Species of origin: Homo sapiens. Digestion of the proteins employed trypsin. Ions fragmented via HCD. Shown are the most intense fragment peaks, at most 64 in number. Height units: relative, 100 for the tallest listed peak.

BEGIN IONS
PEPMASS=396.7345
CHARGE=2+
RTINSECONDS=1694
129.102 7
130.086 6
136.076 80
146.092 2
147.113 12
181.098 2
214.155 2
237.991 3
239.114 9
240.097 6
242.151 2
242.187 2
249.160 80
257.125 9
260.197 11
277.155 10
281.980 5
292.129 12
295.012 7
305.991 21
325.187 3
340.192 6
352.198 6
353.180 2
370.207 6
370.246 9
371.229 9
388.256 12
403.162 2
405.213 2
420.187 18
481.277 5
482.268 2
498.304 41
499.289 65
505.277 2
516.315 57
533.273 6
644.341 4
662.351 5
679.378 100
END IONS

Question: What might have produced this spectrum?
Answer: {"LYQQIK": "85%", "LYQQLK": "15%"}
Mass alone cannot separate the I and L versions.

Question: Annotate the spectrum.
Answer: 679.378 is y5, 249.160 is a2, 136.076 is imm(Y), 499.289 is y4-17, 516.315 is y4, 498.304 is y4-18, 420.187 is int(YQQ), 292.129 is int(YQ), 147.113 is y1, 388.256 is y3, 260.197 is y2, 277.155 is b2, 257.125 is int(QQ), 370.246 is y3-18, 371.229 is y3-17, 129.102 is y1-18, 533.273 is b4, 340.192 is y5^2+, 130.086 is y1-17, 370.207 is int(QQI), 662.351 is y5-17, 405.213 is b3, 214.155 is int(QI-28), 242.151 is int(QI), 242.187 is y2-18, 505.277 is a4